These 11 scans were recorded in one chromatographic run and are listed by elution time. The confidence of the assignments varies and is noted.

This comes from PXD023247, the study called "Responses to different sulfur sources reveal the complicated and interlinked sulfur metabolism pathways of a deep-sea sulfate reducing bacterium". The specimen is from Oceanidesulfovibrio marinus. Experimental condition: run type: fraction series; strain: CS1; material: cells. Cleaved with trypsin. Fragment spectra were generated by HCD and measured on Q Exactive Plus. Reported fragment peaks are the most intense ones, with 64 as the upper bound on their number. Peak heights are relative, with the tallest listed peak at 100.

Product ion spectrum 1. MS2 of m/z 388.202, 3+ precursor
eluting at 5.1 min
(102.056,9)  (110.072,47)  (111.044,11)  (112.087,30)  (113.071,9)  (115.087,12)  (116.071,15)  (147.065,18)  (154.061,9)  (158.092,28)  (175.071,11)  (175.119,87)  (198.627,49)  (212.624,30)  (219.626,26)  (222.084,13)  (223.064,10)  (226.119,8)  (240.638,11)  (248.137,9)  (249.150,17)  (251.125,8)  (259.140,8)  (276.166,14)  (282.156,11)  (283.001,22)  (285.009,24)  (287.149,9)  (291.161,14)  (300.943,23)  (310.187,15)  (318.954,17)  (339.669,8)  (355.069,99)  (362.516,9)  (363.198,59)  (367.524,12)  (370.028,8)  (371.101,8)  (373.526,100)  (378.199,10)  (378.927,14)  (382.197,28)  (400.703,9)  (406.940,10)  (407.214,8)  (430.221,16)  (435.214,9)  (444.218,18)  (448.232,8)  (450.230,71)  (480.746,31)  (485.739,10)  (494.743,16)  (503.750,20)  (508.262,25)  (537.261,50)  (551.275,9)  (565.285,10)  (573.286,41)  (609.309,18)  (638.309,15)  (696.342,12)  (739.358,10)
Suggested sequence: none found

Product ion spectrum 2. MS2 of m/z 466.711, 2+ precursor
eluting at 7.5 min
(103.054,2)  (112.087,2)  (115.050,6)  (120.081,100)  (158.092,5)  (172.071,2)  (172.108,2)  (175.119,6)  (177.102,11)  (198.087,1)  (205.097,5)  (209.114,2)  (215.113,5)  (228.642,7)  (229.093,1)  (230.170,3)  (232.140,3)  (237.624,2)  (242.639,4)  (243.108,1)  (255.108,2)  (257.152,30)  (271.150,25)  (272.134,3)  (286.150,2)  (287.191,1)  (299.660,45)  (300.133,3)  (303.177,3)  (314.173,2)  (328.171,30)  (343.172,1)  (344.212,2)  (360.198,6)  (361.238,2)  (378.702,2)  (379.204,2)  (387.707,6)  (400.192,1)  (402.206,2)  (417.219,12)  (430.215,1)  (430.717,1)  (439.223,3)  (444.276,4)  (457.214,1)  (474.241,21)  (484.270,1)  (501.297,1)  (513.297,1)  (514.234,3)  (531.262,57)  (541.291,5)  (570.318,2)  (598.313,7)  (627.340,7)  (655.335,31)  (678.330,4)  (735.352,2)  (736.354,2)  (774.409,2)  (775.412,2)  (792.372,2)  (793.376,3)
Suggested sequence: not identified

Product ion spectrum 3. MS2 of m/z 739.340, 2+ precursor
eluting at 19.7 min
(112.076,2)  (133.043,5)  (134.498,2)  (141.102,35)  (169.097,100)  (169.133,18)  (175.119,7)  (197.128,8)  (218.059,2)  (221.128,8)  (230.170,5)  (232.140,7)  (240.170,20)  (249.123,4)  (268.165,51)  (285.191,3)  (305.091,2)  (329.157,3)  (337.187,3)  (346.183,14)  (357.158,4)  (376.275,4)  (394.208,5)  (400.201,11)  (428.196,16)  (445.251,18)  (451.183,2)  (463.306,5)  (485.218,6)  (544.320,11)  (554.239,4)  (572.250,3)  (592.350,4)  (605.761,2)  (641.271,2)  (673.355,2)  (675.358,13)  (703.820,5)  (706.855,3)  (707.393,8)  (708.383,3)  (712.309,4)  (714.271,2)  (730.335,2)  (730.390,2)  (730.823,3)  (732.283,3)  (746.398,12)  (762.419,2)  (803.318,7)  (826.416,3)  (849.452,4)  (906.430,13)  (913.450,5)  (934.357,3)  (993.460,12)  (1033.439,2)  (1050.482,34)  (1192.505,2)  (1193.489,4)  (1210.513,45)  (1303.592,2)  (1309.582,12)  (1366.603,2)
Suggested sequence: unassigned

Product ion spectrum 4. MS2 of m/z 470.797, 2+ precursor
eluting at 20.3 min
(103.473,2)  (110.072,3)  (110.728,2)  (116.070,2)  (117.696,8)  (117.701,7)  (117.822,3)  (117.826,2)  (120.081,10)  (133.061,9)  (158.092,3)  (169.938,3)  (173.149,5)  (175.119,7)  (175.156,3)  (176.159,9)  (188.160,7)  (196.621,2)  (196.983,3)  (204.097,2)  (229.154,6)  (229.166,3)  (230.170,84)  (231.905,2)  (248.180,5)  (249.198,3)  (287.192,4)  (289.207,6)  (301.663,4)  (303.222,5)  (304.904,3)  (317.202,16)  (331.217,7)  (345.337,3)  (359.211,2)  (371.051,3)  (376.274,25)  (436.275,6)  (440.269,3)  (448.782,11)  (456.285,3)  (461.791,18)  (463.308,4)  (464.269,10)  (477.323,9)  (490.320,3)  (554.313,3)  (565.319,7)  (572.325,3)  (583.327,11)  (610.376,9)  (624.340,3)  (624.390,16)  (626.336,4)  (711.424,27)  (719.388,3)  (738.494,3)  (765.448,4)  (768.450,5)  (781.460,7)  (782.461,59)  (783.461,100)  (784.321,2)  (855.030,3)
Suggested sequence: unknown

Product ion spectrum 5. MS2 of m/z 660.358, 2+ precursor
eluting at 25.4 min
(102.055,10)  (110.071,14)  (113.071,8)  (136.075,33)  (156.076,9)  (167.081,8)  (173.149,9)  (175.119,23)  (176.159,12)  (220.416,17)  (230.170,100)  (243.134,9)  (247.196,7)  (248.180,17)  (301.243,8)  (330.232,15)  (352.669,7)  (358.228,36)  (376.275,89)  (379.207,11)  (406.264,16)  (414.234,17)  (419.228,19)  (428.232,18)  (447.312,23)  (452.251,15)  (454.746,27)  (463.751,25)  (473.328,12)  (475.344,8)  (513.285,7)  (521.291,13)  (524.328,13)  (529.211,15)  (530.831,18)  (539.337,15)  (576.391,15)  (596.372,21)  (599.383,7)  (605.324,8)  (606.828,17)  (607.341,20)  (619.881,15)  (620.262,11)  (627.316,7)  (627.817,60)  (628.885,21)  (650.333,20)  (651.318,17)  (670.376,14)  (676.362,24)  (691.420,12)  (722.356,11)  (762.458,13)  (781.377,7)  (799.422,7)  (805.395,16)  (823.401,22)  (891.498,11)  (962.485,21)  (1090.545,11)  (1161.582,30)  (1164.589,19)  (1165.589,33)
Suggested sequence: not identified

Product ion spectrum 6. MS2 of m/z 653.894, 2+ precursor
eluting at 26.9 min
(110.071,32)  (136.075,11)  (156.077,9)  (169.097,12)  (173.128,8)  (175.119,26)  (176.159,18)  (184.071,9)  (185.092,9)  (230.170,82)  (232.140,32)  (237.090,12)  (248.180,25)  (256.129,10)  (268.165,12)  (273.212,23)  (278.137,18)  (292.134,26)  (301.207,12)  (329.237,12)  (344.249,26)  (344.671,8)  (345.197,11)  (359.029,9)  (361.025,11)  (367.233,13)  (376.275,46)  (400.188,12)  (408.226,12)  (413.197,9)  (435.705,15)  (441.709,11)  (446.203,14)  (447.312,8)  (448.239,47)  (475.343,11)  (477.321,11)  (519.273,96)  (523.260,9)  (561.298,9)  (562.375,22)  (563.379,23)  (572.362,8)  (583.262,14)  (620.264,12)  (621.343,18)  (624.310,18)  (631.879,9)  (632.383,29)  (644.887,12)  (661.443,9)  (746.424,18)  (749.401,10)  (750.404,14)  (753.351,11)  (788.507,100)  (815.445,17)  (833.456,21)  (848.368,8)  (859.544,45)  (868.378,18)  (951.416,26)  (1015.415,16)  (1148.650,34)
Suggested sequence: [TMT6plex]-SMADLLAK[TMT6plex]
Reliability: 0.25
Annotation: 230.170 intact tag, 376.275 y1, 447.312 y2, 448.239 b2, 644.887 prec-18(2+), 788.507 y5, 859.544 y6
Probably mixed in: [TMT6plex]-TSTINSIM[Oxidation]DETYNAR (3+, m/z 654.32): 175.119 y1, 523.260 y4, 624.310 y5, 632.383 b4, 746.424 b5, 753.351 y6, 833.456 b6, 868.378 y7, 1015.415 y8

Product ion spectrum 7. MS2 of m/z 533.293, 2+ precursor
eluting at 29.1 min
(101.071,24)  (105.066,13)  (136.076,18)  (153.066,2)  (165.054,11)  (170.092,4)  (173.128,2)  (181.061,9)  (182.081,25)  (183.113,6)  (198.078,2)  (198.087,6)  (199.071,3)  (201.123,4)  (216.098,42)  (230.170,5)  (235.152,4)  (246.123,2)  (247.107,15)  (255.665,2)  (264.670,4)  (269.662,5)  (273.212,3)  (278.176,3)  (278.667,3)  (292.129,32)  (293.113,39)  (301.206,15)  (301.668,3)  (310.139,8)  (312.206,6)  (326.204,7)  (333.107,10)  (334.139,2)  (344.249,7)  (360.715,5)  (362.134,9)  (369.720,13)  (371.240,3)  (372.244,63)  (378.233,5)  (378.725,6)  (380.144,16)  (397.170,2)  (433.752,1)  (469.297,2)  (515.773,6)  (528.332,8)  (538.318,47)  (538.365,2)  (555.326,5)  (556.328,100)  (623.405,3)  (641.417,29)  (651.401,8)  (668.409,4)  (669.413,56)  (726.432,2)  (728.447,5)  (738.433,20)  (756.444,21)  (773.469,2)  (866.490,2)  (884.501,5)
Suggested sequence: not identified

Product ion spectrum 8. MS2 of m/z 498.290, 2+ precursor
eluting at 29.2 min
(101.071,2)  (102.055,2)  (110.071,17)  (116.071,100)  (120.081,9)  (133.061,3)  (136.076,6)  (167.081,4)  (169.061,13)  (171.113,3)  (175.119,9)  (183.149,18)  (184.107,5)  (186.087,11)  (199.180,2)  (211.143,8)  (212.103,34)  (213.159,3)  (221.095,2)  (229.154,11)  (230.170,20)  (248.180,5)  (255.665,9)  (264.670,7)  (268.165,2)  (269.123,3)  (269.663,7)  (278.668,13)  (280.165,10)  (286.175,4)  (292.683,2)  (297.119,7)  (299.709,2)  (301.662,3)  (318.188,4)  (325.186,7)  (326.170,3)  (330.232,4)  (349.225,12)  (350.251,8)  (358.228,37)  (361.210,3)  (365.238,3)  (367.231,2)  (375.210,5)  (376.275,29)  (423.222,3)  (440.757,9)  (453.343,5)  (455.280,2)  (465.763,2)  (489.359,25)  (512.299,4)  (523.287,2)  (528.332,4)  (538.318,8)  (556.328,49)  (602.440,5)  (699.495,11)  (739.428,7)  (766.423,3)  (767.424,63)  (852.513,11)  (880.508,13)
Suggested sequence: [TMT6plex]-QPTPNLP
Reliability: 0.60
Annotation: 101.071 imm(Q), 116.071 y1, 184.107 int(PN-28), 211.143 y2-18, 212.103 int(PN), 229.154 y2, 230.170 intact tag, 325.186 y3-18, 326.170 y3-17, 330.232 a1, 358.228 b1, 423.222 y4-17, 455.280 b2, 523.287 y5-18, 528.332 a3, 538.318 b3-18, 556.328 b3, 739.428 a5, 767.424 b5, 852.513 a6, 880.508 b6

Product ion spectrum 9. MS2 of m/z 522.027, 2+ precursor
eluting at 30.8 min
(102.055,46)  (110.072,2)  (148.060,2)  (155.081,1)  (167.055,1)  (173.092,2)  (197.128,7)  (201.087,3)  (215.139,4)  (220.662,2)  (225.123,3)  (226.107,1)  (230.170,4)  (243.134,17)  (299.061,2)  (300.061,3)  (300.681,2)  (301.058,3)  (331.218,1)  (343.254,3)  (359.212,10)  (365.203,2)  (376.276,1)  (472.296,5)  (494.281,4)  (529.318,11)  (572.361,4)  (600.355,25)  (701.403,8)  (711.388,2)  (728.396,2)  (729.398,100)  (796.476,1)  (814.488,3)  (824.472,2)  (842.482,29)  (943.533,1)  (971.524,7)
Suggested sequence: unknown

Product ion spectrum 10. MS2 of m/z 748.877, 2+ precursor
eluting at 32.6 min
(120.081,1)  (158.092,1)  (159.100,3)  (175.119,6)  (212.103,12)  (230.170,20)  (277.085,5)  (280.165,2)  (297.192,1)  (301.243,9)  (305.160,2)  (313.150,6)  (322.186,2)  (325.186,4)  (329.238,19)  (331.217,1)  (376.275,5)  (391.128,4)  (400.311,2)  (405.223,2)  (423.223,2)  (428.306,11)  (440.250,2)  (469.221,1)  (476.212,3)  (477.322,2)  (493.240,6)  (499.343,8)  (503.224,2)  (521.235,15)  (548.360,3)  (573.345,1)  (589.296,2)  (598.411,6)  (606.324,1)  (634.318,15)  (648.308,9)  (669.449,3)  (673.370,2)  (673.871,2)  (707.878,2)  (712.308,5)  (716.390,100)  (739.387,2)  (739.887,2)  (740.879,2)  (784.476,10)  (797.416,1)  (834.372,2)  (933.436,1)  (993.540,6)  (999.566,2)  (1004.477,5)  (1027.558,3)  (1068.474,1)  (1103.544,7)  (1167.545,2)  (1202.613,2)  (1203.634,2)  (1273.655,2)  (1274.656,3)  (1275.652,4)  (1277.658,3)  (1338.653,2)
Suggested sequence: none found
Several fragments fit a peptide of similar m/z: [TMT6plex]-VVAVADNEM[Oxidation]FR (2+, m/z 748.39): 175.119 y1, 322.186 y2, 428.306 b2, 469.221 y3, 499.343 b3, 598.411 b4, 669.449 b5, 712.308 y5, 784.476 b6, 1027.558 b8, 1068.474 y9, 1167.545 y10

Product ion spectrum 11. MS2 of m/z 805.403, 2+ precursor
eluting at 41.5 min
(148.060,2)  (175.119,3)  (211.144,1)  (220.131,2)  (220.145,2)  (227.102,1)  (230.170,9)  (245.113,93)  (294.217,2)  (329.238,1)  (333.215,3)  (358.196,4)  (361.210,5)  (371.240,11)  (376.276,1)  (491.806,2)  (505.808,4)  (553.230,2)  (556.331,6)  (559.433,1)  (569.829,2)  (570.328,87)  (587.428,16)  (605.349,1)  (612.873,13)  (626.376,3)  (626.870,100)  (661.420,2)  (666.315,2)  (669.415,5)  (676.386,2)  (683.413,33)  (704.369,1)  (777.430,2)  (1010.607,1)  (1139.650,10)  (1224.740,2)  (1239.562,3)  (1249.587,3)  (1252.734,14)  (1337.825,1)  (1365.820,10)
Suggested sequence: no confident match